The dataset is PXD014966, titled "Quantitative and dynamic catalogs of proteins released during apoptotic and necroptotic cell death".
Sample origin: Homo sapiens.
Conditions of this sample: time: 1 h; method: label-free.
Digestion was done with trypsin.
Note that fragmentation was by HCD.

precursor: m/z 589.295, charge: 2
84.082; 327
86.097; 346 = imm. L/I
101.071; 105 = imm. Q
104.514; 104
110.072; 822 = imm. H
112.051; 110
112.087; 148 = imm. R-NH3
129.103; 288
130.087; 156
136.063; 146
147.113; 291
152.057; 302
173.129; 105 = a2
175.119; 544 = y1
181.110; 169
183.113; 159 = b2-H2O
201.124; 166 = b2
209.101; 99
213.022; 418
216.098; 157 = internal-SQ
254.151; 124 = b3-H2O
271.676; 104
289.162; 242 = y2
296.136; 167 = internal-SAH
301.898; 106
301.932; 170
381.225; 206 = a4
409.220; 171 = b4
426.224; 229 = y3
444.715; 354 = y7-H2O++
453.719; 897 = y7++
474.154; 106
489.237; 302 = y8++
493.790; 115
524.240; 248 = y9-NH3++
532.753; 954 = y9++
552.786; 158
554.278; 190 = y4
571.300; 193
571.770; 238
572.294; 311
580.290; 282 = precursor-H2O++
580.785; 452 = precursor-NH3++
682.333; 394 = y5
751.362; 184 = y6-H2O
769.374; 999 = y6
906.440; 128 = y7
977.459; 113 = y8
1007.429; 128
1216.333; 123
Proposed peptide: ISAHSQQHNR, probability 99%
Chemical formula: C47H76N20O16; Intensity explained: 69%; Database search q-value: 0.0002; Protein: Small ribosomal subunit protein bS6m (MRPS6, P82932); Position in protein: 51-60